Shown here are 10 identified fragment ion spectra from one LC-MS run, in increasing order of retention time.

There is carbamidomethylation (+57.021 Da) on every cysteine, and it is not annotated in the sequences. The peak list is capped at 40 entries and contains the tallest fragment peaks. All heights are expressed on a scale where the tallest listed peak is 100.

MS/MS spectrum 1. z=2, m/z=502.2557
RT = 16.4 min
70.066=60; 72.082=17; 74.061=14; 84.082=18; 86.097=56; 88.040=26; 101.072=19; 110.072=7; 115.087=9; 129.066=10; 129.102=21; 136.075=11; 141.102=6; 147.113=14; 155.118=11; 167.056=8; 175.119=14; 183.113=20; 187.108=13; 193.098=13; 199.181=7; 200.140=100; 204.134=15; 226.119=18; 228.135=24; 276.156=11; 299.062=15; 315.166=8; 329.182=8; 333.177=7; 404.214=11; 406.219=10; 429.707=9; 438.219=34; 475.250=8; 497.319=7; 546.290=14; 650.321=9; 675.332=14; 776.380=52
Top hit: NLTEAAAEGK
Estimated confidence: almost certain, 99%
Precursor mass error: -1.3 ppm
Intensity explained: 53%
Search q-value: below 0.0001
Explained peaks:
  74.06 imm. T
  84.08 imm. K-NH3
  86.10 imm. L/I
  129.10 y1-H2O
  147.11 y1
  187.11 y2-NH3
  200.14 a2
  204.13 y2
  228.14 b2
  315.17 y3-H2O
  329.18 b3
  333.18 y3
  404.21 y4
  475.25 y5
  546.29 y6
  675.33 y7
  776.38 y8

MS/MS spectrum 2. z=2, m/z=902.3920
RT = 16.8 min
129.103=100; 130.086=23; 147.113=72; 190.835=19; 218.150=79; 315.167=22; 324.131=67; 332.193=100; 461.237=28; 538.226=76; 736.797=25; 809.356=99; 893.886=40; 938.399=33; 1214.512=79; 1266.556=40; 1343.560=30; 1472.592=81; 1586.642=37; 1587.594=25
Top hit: GEHVDRDEFEEENAK
Estimated confidence: almost certain, 99%
Precursor mass error: -0.7 ppm
Intensity explained: 96%
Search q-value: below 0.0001
Explained peaks:
  129.10 y1-H2O
  130.09 y1-NH3
  147.11 y1
  218.15 y2
  315.17 y3-NH3
  324.13 b3
  332.19 y3
  461.24 y4
  538.23 b5
  736.80 b12^2
  809.36 b7
  893.89 p-NH3^2
  938.40 b8
  1214.51 b10
  1266.56 y10
  1343.56 b11
  1472.59 b12
  1586.64 b13

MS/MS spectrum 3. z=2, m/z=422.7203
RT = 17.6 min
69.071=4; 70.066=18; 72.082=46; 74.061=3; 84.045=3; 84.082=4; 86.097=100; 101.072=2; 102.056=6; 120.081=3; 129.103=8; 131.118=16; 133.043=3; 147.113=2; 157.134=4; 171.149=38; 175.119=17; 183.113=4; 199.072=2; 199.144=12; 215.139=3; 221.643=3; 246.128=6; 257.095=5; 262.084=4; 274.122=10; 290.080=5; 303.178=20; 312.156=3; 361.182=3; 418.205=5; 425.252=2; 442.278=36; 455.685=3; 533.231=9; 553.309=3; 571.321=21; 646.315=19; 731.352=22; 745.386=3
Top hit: ICEPVAR
Estimated confidence: almost certain, 99%
Precursor mass error: -1.5 ppm
Intensity explained: 64%
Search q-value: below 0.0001
Explained peaks:
  70.07 imm. P
  72.08 imm. V
  84.05 imm. E-H2O
  86.10 imm. L/I
  102.06 imm. E
  133.04 imm. C(cam)
  175.12 y1
  221.64 y4^2
  246.13 a2
  262.08 internal CE-CO
  274.12 b2
  290.08 internal CE
  425.25 y4-NH3
  442.28 y4
  553.31 y5-H2O
  571.32 y5
  731.35 y6

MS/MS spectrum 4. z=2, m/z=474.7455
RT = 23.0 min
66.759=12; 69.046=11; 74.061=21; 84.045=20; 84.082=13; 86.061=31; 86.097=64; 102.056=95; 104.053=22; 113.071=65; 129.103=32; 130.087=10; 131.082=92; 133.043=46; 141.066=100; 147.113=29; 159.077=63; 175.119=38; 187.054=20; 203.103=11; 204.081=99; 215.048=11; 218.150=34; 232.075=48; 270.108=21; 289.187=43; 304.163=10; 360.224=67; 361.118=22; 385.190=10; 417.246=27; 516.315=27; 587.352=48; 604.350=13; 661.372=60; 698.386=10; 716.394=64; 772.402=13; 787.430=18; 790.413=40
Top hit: GTEGMIAAAK
Estimated confidence: almost certain, 99%
Precursor mass error: +1.9 ppm
Intensity explained: 58%
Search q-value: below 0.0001
Explained peaks:
  74.06 imm. T
  84.05 imm. E-H2O
  84.08 imm. K-NH3
  86.10 imm. L/I
  102.06 imm. E
  104.05 imm. M
  129.10 y1-H2O
  130.09 y1-NH3
  131.08 a2
  141.07 b2-H2O
  147.11 y1
  159.08 b2
  218.15 y2
  270.11 b3-H2O
  289.19 y3
  360.22 y4
  604.35 y6
  661.37 y7
  772.40 y8-H2O
  790.41 y8

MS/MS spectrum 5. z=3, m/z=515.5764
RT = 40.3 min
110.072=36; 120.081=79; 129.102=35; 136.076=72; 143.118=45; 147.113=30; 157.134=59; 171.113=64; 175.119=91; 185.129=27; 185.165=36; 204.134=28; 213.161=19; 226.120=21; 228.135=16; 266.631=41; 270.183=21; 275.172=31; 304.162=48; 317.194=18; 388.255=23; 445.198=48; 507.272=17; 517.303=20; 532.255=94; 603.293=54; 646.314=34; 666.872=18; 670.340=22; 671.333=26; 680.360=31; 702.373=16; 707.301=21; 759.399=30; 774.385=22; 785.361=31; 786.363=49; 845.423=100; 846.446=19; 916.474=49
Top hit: RCQFDSAYELAGK
Estimated confidence: almost certain, 99%
Precursor mass error: -1.0 ppm
Intensity explained: 27%
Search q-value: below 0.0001
Explained peaks:
  120.08 imm. F
  129.10 y1-H2O
  136.08 imm. Y
  147.11 y1
  204.13 y2
  275.17 y3
  388.26 y4
  445.20 b3
  517.30 y5
  680.36 y6
  707.30 b5

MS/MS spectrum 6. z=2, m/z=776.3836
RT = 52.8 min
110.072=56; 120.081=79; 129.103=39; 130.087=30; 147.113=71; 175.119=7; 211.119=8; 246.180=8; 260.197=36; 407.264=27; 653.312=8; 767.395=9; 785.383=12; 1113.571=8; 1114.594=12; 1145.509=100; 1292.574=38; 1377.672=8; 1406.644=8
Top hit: ARGEEELSSADFLK
Estimated confidence: highly likely, 90%
Precursor mass error: -3.2 ppm
Intensity explained: 79%
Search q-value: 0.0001
Explained peaks:
  120.08 imm. F
  129.10 y1-H2O
  130.09 y1-NH3
  147.11 y1
  211.12 b2-NH3
  260.20 y2
  407.26 y3
  767.40 y7
  785.38 b7
  1145.51 b11
  1292.57 b12

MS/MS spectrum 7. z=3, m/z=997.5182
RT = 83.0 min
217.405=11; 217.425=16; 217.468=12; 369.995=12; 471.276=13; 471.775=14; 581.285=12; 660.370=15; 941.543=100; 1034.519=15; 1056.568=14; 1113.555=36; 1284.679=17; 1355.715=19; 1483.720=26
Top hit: QIAMHIAATNPASLSEADLDPALVEREK
Estimated confidence: highly likely, 90%
Precursor mass error: +5.0 ppm
Intensity explained: 77%
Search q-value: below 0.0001
Explained peaks:
  471.28 y8^2
  471.78 y8^2+i
  581.29 b5
  660.37 y5
  941.54 y8
  1034.52 b10-NH3
  1056.57 y9
  1113.56 y21^2
  1284.68 y11
  1355.72 y12

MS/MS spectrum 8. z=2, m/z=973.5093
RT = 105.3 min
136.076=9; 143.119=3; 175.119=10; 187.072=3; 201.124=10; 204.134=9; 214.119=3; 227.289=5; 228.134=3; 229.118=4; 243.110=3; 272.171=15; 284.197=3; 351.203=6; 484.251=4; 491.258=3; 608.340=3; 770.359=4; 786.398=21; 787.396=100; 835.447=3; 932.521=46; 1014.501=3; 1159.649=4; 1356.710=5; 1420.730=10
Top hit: GLGGQLGGM(ox)NLPGGLSGLFGK
Estimated confidence: highly likely, 90%
Precursor mass error: -2.6 ppm
Intensity explained: 31%
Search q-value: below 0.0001
Explained peaks:
  143.12 a2
  204.13 y2
  228.13 b3
  243.11 internal GGQ
  351.20 y3
  608.34 y6
  932.52 y10
  1014.50 b11
  1159.65 y12
  1420.73 y15

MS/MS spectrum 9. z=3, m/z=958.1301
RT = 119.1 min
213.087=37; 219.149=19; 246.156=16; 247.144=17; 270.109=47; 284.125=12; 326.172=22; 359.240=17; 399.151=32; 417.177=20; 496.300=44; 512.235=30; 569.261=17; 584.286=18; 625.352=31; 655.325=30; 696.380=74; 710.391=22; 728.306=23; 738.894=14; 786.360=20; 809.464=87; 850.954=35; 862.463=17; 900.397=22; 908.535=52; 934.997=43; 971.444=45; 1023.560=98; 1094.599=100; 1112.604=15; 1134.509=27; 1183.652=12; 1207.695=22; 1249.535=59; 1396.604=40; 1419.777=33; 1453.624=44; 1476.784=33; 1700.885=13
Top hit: VFAEHAMNAYDFGPDLADVLAEHLAR
Estimated confidence: almost certain, 99%
Precursor mass error: +1.2 ppm
Intensity explained: 84%
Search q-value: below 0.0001
Explained peaks:
  213.09 internal PD
  219.15 a2
  246.16 y2
  247.14 b2
  270.11 internal GPD
  326.17 internal PDL
  359.24 y3
  417.18 internal DFGP
  496.30 y4
  512.24 internal PDLAD
  584.29 b5
  625.35 y5
  655.33 b6
  696.38 y6
  710.39 y13^2
  738.89 y14^2
  786.36 b7
  809.46 y7
  900.40 b8
  908.54 y8
  971.44 b9
  1023.56 y9
  1094.60 y10
  1134.51 b10
  1207.70 y11
  1249.54 b11
  1396.60 b12
  1419.78 y13
  1453.62 b13
  1476.78 y14

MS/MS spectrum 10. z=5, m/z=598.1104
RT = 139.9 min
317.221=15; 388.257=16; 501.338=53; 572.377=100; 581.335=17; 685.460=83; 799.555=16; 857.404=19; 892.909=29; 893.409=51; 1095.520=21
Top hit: MMVMHAINREEIEEAFAGEIIALAGLK
Estimated confidence: highly likely, 90%
Precursor mass error: +1.0 ppm
Intensity explained: 87%
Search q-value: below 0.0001
Explained peaks:
  317.22 y3
  388.26 y4
  501.34 y5
  572.38 y6
  685.46 y7
  857.40 b14^2
  892.91 b15^2
  893.41 b15^2+i

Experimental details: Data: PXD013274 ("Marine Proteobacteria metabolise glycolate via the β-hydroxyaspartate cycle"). Sample species: Paracoccus denitrificans PD1222. Experimental condition: strain: PD1222; material: cells; time: mid-exponential phase; extract: SDS lysate, tryptic peptides (SP3). enzyme=trypsin. Mass spectrometer: Q Exactive.